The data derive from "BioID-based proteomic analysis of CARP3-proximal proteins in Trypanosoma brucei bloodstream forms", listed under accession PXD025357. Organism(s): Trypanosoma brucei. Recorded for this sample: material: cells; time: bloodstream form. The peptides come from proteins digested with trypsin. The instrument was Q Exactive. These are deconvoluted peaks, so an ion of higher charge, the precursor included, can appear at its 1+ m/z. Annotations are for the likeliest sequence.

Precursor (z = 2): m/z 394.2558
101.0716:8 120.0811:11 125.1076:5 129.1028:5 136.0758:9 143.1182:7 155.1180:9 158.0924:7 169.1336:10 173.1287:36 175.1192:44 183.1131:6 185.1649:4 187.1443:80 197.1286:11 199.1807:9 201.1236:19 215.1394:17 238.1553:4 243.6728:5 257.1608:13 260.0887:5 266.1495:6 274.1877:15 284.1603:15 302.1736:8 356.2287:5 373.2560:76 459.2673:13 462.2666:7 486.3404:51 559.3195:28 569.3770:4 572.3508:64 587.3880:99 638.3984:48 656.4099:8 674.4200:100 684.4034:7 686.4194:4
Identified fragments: y6 (674.4200); y5 (587.3880); internal TI-CO (187.1443); y3 (373.2560); y4 (486.3404); y1 (175.1192); a2 (173.1287); b2 (201.1236); internal TI (215.1394); y2 (274.1877); b3-H2O (284.1603); y2-NH3 (257.1608); internal TI-H2O (197.1286); b3 (302.1736); y6-H2O (656.4099); y1-NH3 (158.0924); b2-H2O (183.1131); y4++ (243.6728); y3-NH3 (356.2287); y5-H2O (569.3770)
Assignment: LSTIVVR, confident
Mods: none; Chemical formula: C35H66N10O10; Matched intensity: 70%; Bonds covered: 6 of 6; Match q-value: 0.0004; From protein: CCT-theta (Tb10.6k15.2330, Q38AE5); Position in protein: 367-373; Organism: Trypanosoma brucei; Residues whose order the peaks leave open: none